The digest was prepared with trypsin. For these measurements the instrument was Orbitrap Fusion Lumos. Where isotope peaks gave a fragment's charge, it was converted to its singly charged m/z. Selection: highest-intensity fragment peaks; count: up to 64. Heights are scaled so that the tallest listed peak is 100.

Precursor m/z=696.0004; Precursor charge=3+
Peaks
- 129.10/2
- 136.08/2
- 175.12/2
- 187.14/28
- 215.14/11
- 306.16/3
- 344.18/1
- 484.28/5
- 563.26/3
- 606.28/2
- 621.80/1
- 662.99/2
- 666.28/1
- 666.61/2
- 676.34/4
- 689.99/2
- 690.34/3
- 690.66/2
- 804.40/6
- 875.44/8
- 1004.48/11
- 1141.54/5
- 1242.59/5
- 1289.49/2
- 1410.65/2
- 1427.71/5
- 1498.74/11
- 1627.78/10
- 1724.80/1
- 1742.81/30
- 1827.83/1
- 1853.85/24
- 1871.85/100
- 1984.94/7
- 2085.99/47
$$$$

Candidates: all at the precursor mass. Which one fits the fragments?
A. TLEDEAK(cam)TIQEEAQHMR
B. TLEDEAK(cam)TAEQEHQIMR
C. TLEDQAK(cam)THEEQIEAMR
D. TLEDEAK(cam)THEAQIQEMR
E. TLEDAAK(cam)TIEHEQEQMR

D, namely TLEDEAK(cam)THEAQIQEMR.

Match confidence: good, 85%
Peak identities: 1871.85 -> y15, 2085.99 -> p, 1742.81 -> y14, 187.14 -> a2, 1853.85 -> y15-H2O, 215.14 -> b2, 1004.48 -> y8, 1498.74 -> y12, 1627.78 -> y13, 875.44 -> y7, 1984.94 -> y16, 804.40 -> y6, 1242.59 -> y10, 1141.54 -> y9, 1427.71 -> y11, 676.34 -> y5, 306.16 -> y2, 563.26 -> y4, 689.99 -> p-H2O^3, 1410.65 -> b12, 606.28 -> b10^2, 175.12 -> y1, 344.18 -> b3, 1724.80 -> y14-H2O, 621.80 -> y10^2